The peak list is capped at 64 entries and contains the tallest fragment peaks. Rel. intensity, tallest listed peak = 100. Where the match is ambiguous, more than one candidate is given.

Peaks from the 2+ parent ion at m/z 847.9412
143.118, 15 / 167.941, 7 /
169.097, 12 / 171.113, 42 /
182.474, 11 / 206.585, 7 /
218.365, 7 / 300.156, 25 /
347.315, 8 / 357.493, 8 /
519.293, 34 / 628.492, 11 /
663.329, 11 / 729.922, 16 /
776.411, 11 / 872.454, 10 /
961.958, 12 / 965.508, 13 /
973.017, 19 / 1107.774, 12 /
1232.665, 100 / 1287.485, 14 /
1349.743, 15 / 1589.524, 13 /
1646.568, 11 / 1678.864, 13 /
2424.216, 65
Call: GLEYPAVVEFAPFQK (90%)
Chemical formula: C82H119N17O22
Precursor mass error: -2.2 ppm
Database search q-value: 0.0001
Order not fixed by the main ion series: G1-L2, P5-V7, V8-A11, P12-K15
Annotated peaks: 143.12 -> a2 | 169.10 -> PA internal | 171.11 -> b2 | 300.16 -> b3 | 519.29 -> y4 | 965.51 -> y8 | 1232.67 -> y11

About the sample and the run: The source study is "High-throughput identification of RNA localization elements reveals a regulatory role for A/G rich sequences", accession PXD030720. The sample under study is from Mus musculus. enzyme=trypsin. Mass spectrometer used: Q Exactive HF. Peaks come from MaxQuant's processed lists, in which most multiply charged fragments are given as 1+.